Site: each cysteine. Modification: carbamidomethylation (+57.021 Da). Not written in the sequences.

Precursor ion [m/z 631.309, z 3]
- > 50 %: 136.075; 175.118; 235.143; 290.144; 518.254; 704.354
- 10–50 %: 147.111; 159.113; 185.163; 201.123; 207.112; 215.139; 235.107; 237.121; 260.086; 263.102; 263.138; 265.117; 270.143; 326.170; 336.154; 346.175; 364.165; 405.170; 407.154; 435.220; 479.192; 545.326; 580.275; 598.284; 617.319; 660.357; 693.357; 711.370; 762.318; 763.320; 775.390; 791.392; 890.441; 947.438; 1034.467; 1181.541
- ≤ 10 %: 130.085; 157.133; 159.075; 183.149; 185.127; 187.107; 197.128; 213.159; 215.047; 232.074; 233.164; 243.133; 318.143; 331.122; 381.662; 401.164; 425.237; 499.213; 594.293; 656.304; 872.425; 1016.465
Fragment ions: 175.118 y1 | 290.144 y2 | 405.170 y3 | 518.254 y4 | 617.319 y5 | 704.354 y6 | 775.390 y7 | 947.438 y9 | 1034.467 y10 | 1181.541 y11 | 263.138 b2 | 598.284 b5 | 711.370 b6 | 1016.465 y10-H2O | 346.175 b3-H2O | 580.275 b5-H2O | 693.357 b6-H2O | 235.143 a2 | 157.133 int. AI-CO | 159.075 int. AS | 159.113 int. SV-CO | 185.127 int. AI | 185.163 int. VL-CO | 187.107 int. SV | 201.123 int. VT | 207.112 int. YA-CO | 213.159 int. VL | 235.107 int. YA | 237.121 int. TY-CO | 260.086 int. SGD | 265.117 int. TY | 318.143 int. TYA-H2O | 331.122 int. SGDA | 336.154 int. TYA | 407.154 int. FSGD | 435.220 int. VTYA | 136.075 Imm-Y
Best match: YVTYAIFSGDASVLDDR (high)
Modifications: none; Formula: C85H126N20O29; Calculated monoisotopic mass: 1890.9000 Da; Share of listed intensity explained: 74%; Precursor neutral mass: 1890.905 Da

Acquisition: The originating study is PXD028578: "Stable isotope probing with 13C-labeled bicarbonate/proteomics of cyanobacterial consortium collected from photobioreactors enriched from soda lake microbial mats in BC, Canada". The sample was taken from Phormidium sp. OSCR. Recorded for this sample: material: cell pellet; treatment: 13C-bicarbonate (2% 13C); setting: stirred photobioreactor, 16:8 h light:dark. The digestion used trypsin. Tandem mass spectra were obtained on Q Exactive by means of HCD fragmentation.